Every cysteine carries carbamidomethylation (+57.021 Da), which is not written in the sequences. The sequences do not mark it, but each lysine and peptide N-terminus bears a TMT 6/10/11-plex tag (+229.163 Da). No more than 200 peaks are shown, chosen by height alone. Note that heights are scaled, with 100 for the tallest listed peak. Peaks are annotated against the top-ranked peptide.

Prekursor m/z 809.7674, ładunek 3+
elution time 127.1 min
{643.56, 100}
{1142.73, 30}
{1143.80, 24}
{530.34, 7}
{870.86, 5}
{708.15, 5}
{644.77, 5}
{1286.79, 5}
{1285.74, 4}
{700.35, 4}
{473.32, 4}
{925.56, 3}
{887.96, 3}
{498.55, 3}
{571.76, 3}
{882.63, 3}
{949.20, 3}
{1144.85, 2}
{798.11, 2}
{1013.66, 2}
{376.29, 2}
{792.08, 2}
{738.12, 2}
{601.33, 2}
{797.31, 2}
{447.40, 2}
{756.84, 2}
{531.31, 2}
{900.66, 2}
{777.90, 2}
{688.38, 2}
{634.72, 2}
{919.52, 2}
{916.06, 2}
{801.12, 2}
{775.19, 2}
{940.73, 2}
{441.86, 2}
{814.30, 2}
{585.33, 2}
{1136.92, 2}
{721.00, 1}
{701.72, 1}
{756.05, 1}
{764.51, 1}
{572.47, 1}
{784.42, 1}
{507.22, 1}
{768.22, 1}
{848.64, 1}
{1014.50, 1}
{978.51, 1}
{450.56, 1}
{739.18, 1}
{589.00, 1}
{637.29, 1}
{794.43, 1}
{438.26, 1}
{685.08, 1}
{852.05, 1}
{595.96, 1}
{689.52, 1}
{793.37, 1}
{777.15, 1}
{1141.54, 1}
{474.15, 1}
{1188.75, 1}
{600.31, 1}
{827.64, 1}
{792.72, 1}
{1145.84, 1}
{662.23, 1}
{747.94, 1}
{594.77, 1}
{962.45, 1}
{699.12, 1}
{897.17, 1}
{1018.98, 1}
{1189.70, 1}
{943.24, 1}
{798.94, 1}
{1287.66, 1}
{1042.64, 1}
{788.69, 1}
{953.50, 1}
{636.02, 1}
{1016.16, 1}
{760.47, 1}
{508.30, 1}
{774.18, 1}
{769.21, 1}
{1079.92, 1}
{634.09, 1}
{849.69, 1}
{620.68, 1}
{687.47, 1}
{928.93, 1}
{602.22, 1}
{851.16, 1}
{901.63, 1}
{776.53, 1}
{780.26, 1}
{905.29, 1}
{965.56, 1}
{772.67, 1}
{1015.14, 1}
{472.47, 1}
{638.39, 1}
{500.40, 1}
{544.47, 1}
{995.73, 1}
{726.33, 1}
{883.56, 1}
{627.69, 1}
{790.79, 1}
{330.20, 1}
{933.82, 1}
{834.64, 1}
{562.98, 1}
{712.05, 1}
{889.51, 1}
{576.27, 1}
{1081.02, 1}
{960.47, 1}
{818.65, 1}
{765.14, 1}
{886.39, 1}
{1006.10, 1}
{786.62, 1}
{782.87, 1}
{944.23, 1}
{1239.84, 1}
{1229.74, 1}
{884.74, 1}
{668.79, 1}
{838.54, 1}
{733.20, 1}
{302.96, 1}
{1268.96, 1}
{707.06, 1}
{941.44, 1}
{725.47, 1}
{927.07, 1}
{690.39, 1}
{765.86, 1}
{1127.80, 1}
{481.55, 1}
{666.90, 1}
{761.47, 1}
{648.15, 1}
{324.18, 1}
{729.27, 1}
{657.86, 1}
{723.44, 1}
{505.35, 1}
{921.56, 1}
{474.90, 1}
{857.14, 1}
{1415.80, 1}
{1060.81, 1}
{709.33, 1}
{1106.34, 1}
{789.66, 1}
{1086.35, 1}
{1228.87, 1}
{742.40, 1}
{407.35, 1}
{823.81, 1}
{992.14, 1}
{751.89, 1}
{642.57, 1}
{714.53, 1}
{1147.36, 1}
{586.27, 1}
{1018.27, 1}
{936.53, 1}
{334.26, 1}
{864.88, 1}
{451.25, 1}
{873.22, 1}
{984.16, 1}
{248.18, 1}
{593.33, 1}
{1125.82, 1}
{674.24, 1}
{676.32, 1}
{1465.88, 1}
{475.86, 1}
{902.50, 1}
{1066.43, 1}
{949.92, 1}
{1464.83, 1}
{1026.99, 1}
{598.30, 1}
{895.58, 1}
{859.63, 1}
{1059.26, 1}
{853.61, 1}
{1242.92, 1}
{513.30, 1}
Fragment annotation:
376.29	y1+
473.32	y2+
530.34	y3+
601.33	y4+
1285.74	y10+
643.56	y10++
708.15	y11++
700.35	b4+
1013.66	b7+
1142.73	b8+
882.63	b6-H2O+
474.15	y2+ iso1
531.31	y3+ iso1
602.22	y4+ iso1
883.56	b6-H2O+ iso1
1014.50	b7+ iso1
1143.80	b8+ iso1
Top candidate: ELIDISLEPPENCSAGPK - 99%
Mods: only the fixed ones | Calculated mass: 2426.2769 Da | Explained intensity: 54% | Taxon: Paratrimastix pyriformis | Order not shown by the fragments: E1-D4, I5-L7, P9-S14

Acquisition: Origin (species): Paratrimastix pyriformis. Digestion was done with trypsin. Spectra were acquired by CID fragmentation; the instrument was Orbitrap Fusion. Fragment masses are of low resolution, good to about 0.5 m/z.